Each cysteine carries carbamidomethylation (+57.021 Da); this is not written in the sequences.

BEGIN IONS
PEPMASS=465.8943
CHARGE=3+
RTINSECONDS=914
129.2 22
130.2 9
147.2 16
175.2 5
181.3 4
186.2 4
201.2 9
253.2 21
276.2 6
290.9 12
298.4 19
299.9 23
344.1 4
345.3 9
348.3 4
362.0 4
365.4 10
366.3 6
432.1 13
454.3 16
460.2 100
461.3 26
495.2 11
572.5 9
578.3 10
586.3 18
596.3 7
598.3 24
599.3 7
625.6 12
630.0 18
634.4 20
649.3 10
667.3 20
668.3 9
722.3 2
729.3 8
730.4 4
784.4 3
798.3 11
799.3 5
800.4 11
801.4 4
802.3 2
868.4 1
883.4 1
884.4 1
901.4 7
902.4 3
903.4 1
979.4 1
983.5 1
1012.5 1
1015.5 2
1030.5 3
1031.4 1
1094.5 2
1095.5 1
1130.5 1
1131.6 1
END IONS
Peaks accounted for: 147.2 y(1) +K | 276.2 y(2) +E | 598.3 y(5) +HGK | 299.9 y(5) 2+ | 729.3 y(6) +M | 365.4 y(6) 2+ | 800.4 y(7) +A | 901.4 y(8) +T | 1030.5 y(9) +E | 572.5 y(10) 2+ +L | 630.0 y(11) 2+ +D | 253.2 b(2) +HD | 495.2 b(4) +LE | 596.3 b(5) +T | 667.3 b(6) +A | 798.3 b(7) +M | 625.6 b(11) 2+ | 129.2 y(1)-H2O | 348.3 b(3)-H2O | 578.3 b(5)-H2O | 649.3 b(6)-H2O | 460.2 parent-H2O 3+ | 599.3 y(5) isotope | 668.3 b(6) isotope | 730.4 y(6) isotope | 799.3 b(7) isotope | 801.4 y(7) isotope | 902.4 y(8) isotope | 1031.4 y(9) isotope
Assignment: HDLETAMHGKEK
P(correct): 99%
Next best: none in contention
Modified residues: none
Molecular formula: C58H94N18O20S
Calculated monoisotopic mass: 1394.6612 Da
Explained intensity: 66%
Observed mass: 1394.661 Da
Order not shown by the fragments: H8-K10

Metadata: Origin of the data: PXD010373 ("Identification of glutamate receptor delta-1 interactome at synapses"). The biological source of the sample is Mus musculus. Recorded for this sample: strain: Swiss; material: brain synaptic membrane fraction; time: postnatal day 15; extract: immunoprecipitation, on-bead tryptic digest. The peptides come from proteins digested with trypsin. Acquisition: HCD on Orbitrap Fusion Lumos. Fragment m/z values are accurate only to about 0.5.